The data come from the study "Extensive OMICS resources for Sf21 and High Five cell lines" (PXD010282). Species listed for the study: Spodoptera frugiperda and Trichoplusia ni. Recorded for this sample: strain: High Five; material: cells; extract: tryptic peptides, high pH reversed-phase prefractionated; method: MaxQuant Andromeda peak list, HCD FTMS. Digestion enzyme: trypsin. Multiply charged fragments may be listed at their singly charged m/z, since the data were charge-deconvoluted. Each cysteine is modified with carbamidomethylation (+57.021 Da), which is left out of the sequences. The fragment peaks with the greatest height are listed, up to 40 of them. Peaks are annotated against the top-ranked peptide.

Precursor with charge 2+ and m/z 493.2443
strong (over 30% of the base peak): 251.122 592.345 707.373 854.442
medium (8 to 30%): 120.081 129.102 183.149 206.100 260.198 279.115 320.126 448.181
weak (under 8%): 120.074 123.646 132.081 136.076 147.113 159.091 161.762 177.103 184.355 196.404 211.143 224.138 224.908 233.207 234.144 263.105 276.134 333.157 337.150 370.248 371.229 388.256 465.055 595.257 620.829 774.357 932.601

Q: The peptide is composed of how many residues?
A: The peptide has 8 residues.

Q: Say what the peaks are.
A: 147.113: y1 | 260.198: y2 | 388.256: y3 | 592.345: y5 | 707.373: y6 | 854.442: y7 | 279.115: b2 | 129.102: y1-H2O | 370.248: y3-H2O | 371.229: y3-NH3 | 251.122: a2 | 263.105: int. FD | 276.134: int. FQ | 320.126: int. FDG | 333.157: int. GFQ | 448.181: int. DGFQ | 120.081: immonium F

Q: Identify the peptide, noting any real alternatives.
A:
* MFDGFQLK: 0.99

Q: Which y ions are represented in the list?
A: y1, y2, y3, y5, y6 and y7.

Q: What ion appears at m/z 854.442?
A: The peak at m/z 854.442 is the ion y7, which here means the last 7 residues (FDGFQLK), charge 1+.